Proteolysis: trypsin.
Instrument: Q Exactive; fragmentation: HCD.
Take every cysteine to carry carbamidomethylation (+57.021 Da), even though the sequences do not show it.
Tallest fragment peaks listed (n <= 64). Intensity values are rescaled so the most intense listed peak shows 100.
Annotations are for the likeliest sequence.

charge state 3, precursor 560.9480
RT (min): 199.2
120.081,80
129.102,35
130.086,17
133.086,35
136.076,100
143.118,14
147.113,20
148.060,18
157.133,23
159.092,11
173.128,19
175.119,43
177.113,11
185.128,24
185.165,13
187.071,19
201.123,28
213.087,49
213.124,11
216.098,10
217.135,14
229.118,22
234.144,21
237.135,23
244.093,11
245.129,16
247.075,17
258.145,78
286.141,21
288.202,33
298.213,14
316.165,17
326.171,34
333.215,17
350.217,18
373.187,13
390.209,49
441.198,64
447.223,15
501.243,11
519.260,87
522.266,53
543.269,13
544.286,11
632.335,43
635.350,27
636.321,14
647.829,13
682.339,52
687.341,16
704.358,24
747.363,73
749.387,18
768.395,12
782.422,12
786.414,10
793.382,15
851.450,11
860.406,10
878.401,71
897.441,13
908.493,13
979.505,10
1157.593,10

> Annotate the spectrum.
136.076 is imm. Y | 157.133 is a2 | 175.119 is y1 | 185.128 is b2 | 298.213 is b3 | 390.209 is y3 | 501.243 is y4-H2O | 632.335 is y5 | 687.341 is b6-NH3 | 704.358 is b6 | 747.363 is y6 | 878.401 is y7

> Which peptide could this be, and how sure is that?
  LALYNEVMDLESQR (high)

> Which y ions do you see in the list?
y1, y3, y5, y6 and y7.